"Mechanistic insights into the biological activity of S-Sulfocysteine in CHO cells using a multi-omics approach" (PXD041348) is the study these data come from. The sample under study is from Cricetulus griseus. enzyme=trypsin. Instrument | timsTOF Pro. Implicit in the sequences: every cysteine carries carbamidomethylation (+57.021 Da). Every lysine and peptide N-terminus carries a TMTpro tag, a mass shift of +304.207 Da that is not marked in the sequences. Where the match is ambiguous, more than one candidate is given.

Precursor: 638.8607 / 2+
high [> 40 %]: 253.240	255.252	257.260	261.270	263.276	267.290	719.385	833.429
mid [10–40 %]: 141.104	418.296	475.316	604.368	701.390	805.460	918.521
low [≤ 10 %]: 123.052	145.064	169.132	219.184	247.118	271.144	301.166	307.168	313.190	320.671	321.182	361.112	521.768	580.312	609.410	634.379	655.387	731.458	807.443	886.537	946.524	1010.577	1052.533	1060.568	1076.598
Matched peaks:
418.296 → b1
475.316 → b2
604.368 → b3
701.390 → b4-H2O
719.385 → b4
833.429 → b5
918.521 → a6
946.524 → b6
1060.568 → b7
First choice: LGEDNINVV
Certainty: 0.90
Formula: C49[13C]7H94N12[15N]2O19
Calculated monoisotopic mass: 1275.6995 Da
Precursor mass error: +5.7 ppm
Intensity explained: 28%
Bond coverage: 7 of 8
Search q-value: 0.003
Taxon: Bos taurus
Neutral mass: 1275.707 Da
Residues the ladder does not order: none